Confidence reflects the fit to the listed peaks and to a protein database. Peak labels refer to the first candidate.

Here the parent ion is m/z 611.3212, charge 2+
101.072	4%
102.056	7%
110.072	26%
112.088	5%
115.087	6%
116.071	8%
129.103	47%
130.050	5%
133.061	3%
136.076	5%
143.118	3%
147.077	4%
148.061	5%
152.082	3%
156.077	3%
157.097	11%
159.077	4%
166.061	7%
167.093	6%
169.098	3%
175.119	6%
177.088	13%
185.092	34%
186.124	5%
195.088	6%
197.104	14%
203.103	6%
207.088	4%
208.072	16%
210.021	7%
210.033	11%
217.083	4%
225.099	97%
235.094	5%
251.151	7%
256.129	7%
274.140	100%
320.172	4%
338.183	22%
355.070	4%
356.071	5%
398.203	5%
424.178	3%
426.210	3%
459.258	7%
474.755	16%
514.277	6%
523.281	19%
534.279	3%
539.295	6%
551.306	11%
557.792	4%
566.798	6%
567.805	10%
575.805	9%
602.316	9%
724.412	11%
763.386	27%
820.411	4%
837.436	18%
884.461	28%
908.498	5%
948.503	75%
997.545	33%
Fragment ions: immonium H (110.072), immonium R-17 (112.088), internal PS-28 (157.097), y2-18 (159.077), y2 (177.088), internal PS (185.092), internal GK (186.124), a2 (197.104), b2-18 (207.088), b2 (225.099), internal HL (251.151), y3-18 (256.129), y3 (274.140), b3-18 (320.172), b3 (338.183), internal PDGK (398.203), internal GRPD (426.210), y5 (459.258), b9(2+) (474.755), b10-18(2+) (514.277), b10(2+) (523.281), b5-17 (534.279), b5 (551.306), b11-18(2+) (557.792), b11(2+) (566.798), y11(2+) (567.805), p-18(2+) (602.316), b7 (763.386), b8 (820.411), y9 (884.461), b9 (948.503), y10 (997.545)
Matches:
* SHLGRPDGKPSA (prob. 99%)
Modifications: none
Chemical formula: C51H84N18O17
Precursor mass error: +1.4 ppm
Share of listed intensity explained: 72%
Bond coverage: 9 of 11
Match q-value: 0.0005

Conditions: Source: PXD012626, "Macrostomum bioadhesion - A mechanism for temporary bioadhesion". Sample origin: Macrostomum lignano. Peptides were generated by digestion with Lys-N. Mass spectrometer Q Exactive, fragmentation HCD.